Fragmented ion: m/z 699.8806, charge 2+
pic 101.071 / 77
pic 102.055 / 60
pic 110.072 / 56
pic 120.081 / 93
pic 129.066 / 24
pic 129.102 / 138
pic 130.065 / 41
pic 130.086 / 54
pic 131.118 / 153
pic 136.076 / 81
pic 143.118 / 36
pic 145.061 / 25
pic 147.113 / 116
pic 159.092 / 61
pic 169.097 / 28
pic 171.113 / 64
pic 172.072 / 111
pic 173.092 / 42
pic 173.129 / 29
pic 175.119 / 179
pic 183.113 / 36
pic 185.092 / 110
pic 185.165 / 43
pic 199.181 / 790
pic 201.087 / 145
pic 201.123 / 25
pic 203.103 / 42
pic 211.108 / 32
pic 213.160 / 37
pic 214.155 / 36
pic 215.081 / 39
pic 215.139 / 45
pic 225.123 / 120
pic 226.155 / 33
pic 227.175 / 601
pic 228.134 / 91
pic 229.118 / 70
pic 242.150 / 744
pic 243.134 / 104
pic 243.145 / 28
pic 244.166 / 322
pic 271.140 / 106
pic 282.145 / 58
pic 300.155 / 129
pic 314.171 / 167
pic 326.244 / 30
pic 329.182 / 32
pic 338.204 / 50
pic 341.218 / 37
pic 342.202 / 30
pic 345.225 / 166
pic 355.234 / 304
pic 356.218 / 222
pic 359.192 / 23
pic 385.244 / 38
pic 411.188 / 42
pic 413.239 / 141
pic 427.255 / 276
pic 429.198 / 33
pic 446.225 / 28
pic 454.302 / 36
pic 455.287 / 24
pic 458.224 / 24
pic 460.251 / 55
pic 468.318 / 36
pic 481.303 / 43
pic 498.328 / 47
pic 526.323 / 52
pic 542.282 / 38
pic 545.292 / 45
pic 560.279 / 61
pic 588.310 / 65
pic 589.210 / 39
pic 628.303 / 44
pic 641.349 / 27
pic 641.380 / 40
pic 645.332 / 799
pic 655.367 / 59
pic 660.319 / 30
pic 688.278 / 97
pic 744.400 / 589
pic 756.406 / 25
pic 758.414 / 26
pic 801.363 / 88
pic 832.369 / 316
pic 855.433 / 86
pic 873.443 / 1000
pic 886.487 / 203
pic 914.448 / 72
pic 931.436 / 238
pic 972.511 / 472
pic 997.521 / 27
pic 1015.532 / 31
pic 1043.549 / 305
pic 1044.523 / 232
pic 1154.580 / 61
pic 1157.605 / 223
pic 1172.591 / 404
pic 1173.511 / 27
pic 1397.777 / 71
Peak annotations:
m/z 101.071: immonium Q
m/z 102.055: immonium E
m/z 143.118: internal AV-28
m/z 171.113: internal AV
m/z 173.092: internal EA-28
m/z 175.119: y1
m/z 199.181: a2
m/z 201.087: internal EA
m/z 201.123: internal VE-28
m/z 211.108: internal VE-18
m/z 215.139: internal LE-28
m/z 225.123: internal LE-18
m/z 227.175: b2
m/z 229.118: internal VE
m/z 243.134: internal LE
m/z 282.145: internal EAV-18
m/z 300.155: internal EAV
m/z 314.171: internal LEA
m/z 338.204: b3-18
m/z 345.225: y3
m/z 356.218: b3
m/z 413.239: internal LEAV
m/z 427.255: b4
m/z 429.198: internal EAVE
m/z 460.251: y4
m/z 498.328: a5
m/z 526.323: b5
m/z 588.310: y5
m/z 628.303: y6-17
m/z 645.332: y6
m/z 655.367: b6
m/z 744.400: y7
m/z 855.433: y8-18
m/z 873.443: y8
m/z 972.511: y9
m/z 1043.549: y10
m/z 1154.580: y11-18
m/z 1172.591: y11
Sequences that fit:
* LLEAVEVGQDAVR, probability 99%
Molecular formula: C60H103N17O21
Calculated mass: 1397.7514 Da
Precursor error: -3.4 ppm
Neutral mass: 1397.747 Da
Order not shown by the fragments: A11-V12

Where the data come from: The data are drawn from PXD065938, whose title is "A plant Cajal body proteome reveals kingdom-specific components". The sample originates from Nicotiana benthamiana. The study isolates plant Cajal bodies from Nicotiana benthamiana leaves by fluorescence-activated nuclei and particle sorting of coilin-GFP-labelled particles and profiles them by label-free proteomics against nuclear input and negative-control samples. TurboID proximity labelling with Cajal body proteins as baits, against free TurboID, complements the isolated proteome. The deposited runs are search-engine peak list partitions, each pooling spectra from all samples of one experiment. Sample details: material: leaf; extract: streptavidin-enriched biotinylated proteins; treatment: biotin labelling; method: Q Exactive HF, top7; pooled peak list. The digestion used trypsin. Peaks come from MaxQuant's processed lists, in which most multiply charged fragments are given as 1+.